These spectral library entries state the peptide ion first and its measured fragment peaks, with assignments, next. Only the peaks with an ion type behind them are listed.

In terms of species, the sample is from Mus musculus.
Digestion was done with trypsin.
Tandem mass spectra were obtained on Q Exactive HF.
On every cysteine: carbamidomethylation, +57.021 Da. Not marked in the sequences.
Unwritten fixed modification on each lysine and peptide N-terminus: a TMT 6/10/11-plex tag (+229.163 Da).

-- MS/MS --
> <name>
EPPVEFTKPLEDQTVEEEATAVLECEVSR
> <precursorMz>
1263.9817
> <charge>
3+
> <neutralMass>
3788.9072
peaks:
169.134  6 [int(PV-CO)] | 197.129  5 [int(PV)] | 230.170  100 [whole tag]
290.081  4 [int(EC)] | 294.180  7 [int(PPV)] | 326.170  5 [int(PVE)]
331.218  59 [a1] | 359.213  86 [b1] | 423.224  13 [int(PPVE)]
490.260  3 [y4] | 570.289  5 [int(PPVEF)] | 606.381  4 [int(FTK)]
650.293  16 [y5] | 693.906  14 [b8++] | 735.426  3 [int(EFTK)]
779.336  6 [y6] | 781.423  10 [b5] | 863.495  5 [b11++]
892.419  11 [y7] | 921.010  11 [b12++] | 931.547  6 [int(PVEFTK)]
985.039  4 [b13++] | 991.488  7 [y8] | 1035.561  3 [b14++]
1062.524  8 [y9] | 1163.575  9 [y10] | 1234.612  10 [y11]
1363.653  7 [y12] | 1492.696  6 [y13] | 1621.738  6 [y14]
1932.893  3 [y17-NH3]
How sure: high, 99%

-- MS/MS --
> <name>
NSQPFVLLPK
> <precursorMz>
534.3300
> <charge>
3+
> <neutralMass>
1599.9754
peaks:
120.081  12 [imm F] | 217.134  19 [int(PF-CO)] | 230.171  87 [whole tag]
237.168  9 [y2++] | 245.129  7 [int(PF)] | 344.216  6 [b1]
376.276  90 [y1] | 403.251  3 [a2] | 413.235  3 [b2-H2O]
431.245  12 [b2] | 473.329  100 [y2] | 531.309  10 [a3]
541.294  6 [b3-H2O] | 559.305  91 [b3] | 586.415  6 [y3]
656.358  5 [b4] | 699.497  3 [y4] | 775.433  13 [a5]
803.427  35 [b5] | 874.501  8 [a6] | 902.495  16 [b6]
How sure: fairly high, 90%

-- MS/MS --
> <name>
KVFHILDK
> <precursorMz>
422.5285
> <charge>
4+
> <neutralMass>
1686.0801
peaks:
110.072  100 [imm H] | 120.081  10 [imm F] | 230.170  41 [whole tag]
294.218  21 [b1++] | 343.752  48 [b2++] | 376.276  54 [y1]
417.286  85 [b3++] | 485.816  34 [b4++] | 491.303  43 [y2]
559.433  1 [a1] | 587.429  13 [b1] | 604.388  40 [y3]
658.501  3 [a2] | 686.498  7 [b2] | 717.472  4 [y4]
805.574  5 [a3] | 833.567  11 [b3]
How sure: high, 99%